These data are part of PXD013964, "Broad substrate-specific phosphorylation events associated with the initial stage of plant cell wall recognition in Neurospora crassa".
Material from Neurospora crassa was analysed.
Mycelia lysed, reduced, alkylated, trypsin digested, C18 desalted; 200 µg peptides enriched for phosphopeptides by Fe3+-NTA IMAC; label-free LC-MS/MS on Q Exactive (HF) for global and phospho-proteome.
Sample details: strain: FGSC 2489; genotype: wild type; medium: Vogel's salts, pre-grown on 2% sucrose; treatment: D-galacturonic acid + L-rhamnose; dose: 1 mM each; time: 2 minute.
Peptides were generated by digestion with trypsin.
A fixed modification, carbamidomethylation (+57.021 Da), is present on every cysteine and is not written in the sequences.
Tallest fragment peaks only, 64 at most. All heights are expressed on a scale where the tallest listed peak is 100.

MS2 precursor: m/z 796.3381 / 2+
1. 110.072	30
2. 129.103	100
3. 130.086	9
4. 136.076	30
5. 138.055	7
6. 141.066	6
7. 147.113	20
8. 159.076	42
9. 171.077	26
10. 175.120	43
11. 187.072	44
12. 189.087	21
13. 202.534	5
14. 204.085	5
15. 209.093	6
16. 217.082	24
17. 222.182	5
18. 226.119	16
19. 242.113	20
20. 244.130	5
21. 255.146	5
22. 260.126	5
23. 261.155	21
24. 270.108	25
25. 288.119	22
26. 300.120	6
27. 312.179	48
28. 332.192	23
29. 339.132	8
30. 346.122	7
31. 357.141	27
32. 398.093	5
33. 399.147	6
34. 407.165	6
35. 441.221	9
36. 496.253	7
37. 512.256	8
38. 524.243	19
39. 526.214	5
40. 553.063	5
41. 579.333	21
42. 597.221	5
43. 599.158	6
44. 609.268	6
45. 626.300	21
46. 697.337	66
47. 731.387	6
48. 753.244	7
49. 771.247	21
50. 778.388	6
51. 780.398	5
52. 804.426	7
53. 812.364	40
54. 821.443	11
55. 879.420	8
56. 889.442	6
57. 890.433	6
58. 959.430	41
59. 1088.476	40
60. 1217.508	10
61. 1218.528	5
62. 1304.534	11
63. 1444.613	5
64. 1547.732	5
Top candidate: DATSEEFDANAEHR
Match confidence: 99%
Modified residues: none
Chemical formula: C64H94N20O28
Cleavages seen: 12 of 13
Protein: CTP synthase (pyr-7, Q7RZV2)
Residues: 421-434
Observed mass: 1590.662 Da
Residues the ladder does not order: D1-A2
Assigned peaks: imm(H) 110.072, a2 159.076, internal TS-H2O 171.077, y1 175.120, b2 187.072, internal TS 189.087, internal SE 217.082, a3 260.126, b3-H2O 270.108, b3 288.119, y2 312.179, internal SEE 346.122, b4-H2O 357.141, y3 441.221, y4 512.256, y10^2+ 609.268, y5 626.300, y6 697.337, y7 812.364, y8 959.430, y9 1088.476, y10 1217.508, y11 1304.534